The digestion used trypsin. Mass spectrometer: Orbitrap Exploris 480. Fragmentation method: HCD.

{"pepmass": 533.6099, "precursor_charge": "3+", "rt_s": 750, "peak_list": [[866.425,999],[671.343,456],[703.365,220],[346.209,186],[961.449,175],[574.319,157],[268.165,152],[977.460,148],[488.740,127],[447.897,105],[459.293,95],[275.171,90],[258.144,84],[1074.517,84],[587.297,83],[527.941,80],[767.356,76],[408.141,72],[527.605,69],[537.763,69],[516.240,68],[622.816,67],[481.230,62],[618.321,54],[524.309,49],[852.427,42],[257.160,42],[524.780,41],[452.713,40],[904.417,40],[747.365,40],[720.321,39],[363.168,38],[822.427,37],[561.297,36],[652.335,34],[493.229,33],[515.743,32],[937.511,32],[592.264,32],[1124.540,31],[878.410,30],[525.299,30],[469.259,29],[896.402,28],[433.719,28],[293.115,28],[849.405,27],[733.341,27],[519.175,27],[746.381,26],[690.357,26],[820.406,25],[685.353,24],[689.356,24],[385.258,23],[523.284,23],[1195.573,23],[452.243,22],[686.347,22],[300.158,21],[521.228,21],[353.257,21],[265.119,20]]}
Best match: no reliable match
Neutral mass: 1597.808 Da